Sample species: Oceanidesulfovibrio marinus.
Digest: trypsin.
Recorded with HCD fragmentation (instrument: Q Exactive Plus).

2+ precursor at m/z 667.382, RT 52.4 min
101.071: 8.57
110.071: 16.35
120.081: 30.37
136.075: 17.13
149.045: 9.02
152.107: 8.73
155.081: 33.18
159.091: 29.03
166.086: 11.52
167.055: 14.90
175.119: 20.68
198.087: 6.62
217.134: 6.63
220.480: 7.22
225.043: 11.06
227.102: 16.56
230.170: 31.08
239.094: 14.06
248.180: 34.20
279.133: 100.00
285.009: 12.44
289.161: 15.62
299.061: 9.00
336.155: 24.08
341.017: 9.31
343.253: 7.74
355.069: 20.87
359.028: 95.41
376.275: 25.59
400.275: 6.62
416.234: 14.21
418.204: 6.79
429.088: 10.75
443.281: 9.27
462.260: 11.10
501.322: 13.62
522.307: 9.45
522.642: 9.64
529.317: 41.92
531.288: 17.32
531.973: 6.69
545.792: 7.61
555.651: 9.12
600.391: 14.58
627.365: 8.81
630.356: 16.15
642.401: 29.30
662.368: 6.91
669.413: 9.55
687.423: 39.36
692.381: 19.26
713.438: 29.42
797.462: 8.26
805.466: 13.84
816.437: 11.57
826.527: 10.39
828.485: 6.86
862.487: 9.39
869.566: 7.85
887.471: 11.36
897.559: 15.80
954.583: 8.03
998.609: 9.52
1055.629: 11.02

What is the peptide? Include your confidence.
1. [+229.1629]-IGSLSPLTGPY - 0.99

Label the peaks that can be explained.
136.075 (Imm-Y), 230.170 (tag ion), 279.133 (y2), 336.155 (y3), 343.253 (b1), 400.275 (b2), 600.391 (b4), 669.413 (b5-18), 687.423 (b5), 869.566 (a7), 897.559 (b7), 998.609 (b8), 1055.629 (b9)